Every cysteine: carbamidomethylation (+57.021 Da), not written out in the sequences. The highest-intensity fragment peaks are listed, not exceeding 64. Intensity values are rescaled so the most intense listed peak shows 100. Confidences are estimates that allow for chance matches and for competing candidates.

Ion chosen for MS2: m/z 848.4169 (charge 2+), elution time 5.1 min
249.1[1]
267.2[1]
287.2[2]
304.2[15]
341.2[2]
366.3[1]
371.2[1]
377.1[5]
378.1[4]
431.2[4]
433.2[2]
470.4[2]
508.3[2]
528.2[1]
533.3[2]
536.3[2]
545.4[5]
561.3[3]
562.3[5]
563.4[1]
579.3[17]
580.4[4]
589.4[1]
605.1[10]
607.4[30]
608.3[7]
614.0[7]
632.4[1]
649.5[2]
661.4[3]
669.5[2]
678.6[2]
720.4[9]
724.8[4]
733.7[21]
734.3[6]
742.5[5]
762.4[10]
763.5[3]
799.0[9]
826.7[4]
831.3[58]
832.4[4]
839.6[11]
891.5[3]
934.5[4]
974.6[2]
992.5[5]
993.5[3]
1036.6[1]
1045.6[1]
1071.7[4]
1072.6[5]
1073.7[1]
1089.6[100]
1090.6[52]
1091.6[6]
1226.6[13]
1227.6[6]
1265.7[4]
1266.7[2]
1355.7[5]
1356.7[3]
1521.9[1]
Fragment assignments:
y(3) +QQR: 431.2
y(5) +TE: 661.4
y(6) +T: 762.4
y(7) +E: 891.5
y(8) +T: 992.5
y(9) +P: 1089.6
y(9)^2+: 545.4
y(10) +H: 1226.6
y(10)^2+: 614.0
y(11) +E: 1355.7
y(11)^2+: 678.6
y(12)^2+ +Q: 742.5
y(13)^2+ +L: 799.0
b(3) +VLQ: 341.2
b(4) +E: 470.4
b(5) +H: 607.4
b(8) +PTE: 934.5
b(11) +TTE: 1265.7
y(9)-H2O: 1071.7
y(9)-NH3: 1072.6
y(9)-H2O^2+: 536.3
y(10)-H2O^2+: 605.1
b(5)-H2O: 589.4
a(5): 579.3
parent-H2O^2+: 839.6
b(5) iso1: 608.3
y(6) iso1: 763.5
y(8) iso1: 993.5
y(9)-NH3 iso1: 1073.7
y(9) iso1: 1090.6
y(10) iso1: 1227.6
b(11) iso1: 1266.7
y(11) iso1: 1356.7
Peptide call: VLQEHPTETTEQQR
Conf.: 99%
Other possibilities: none
Modifications: none | Elemental formula: C70H114N22O27 | Precursor error: -1.8 ppm | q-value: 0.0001 | Protein: Kinteoplast poly(A) polymerase complex 1 subunit (Tb11.01.7510, Q381K1) | Location: 111-124 | Observed mass: 1694.819 Da | Stretches of unproven order: T10-E11, Q12-R14

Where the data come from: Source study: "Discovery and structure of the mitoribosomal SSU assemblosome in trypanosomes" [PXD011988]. Sample source (organism): Trypanosoma brucei brucei TREU927. The sample: strain: TREU927; material: affinity-purified mitoribosomal small subunit assembly intermediate. The sample was digested using trypsin. Acquired on LTQ Orbitrap Elite. The fragment scans are low resolution (about ±0.5 m/z).